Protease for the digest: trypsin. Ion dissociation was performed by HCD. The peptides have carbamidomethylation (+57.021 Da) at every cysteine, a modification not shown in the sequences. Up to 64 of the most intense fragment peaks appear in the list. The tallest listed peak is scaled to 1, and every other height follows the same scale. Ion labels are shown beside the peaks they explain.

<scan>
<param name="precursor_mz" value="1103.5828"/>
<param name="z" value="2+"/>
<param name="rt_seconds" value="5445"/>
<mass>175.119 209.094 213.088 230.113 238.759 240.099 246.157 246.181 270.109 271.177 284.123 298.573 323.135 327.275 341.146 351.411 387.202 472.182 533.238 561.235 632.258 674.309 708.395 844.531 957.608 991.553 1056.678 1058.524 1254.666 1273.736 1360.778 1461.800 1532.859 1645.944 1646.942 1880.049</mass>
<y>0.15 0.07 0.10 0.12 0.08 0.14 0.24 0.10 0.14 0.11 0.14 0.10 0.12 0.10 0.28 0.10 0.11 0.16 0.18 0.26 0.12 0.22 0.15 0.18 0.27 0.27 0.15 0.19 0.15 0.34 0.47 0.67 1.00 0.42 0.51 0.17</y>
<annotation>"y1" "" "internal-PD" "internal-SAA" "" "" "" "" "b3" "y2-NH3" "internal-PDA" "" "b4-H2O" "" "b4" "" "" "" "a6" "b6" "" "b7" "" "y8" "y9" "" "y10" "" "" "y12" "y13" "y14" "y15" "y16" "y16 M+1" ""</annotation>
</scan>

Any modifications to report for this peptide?
Modifications to report: none.

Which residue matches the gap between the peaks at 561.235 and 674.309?
The gap amounts to 113.074; the matching residue is leucine or isoleucine (L/I) at residue mass 113.084.

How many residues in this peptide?
The peptide is 22 residues long.

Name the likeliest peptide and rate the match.
GPDAGYIATSGCVLSAALTLIR
Estimated probability: 0.99

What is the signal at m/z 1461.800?
The peak at m/z 1461.800 is assigned to y14, which represents the last 14 residues (TSGCVLSAALTLIR), charge 1+.

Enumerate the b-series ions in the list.
b3, b4, b6 and b7.

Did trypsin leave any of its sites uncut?
No missed sites.

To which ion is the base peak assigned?
It is y15 at m/z 1532.859: the last 15 residues (ATSGCVLSAALTLIR), charge 1+.